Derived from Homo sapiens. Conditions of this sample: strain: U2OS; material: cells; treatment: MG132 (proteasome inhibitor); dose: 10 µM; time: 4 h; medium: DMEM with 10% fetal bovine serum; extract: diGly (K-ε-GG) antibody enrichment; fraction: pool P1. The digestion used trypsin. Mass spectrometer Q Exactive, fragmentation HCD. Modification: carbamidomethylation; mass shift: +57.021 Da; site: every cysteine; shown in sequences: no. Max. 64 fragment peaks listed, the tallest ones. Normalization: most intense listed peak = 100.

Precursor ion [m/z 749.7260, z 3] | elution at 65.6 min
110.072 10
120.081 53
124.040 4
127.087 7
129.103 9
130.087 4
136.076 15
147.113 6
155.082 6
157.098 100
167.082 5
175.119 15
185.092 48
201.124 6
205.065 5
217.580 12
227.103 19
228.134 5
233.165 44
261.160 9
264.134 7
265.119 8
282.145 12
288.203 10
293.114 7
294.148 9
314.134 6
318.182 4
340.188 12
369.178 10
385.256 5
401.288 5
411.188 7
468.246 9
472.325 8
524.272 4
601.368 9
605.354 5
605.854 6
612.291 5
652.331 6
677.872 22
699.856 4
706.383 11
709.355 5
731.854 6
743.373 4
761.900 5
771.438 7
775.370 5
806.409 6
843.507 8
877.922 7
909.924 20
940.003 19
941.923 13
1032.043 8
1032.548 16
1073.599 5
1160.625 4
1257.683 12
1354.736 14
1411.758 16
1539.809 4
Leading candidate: SPPSPELQGPPSTEK(+114.04)EAILR
Certainty: 99%
Modified residues: a diglycine remnant of ubiquitin on K15; Monoisotopic mass: 2246.1543 Da; Intensity explained: 59%; Bonds covered: 15 of 19; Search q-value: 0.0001; Protein: Bcl-2-like protein 12 (BCL2L12, Q9HB09); Position in protein: 108-127; Protein's organism: Homo sapiens
Peak annotations: 175.119: y1, 288.203: y2, 401.288: y3, 472.325: y4, 601.368: y5, 843.507: y6, 1073.599: y8, 1160.625: y9, 1257.683: y10, 1354.736: y11, 677.872: y11(2+), 1411.758: y12, 706.383: y12(2+), 1539.809: y13, 940.003: y16(2+), 1032.043: y18(2+), 185.092: b2, 282.145: b3, 369.178: b4, 761.900: y13-NH3(2+), 167.082: b2-H2O, 264.134: b3-H2O, 157.098: a2, 127.087: internal-GP-CO, 155.082: internal-GP, 227.103: internal-PE, 314.134: internal-SPE, 340.188: internal-PEL, 411.188: internal-PSPE, 468.246: internal-PELQ, 524.272: internal-PSPEL, 652.331: internal-PSPELQ, 1032.548: y18(2+) M+1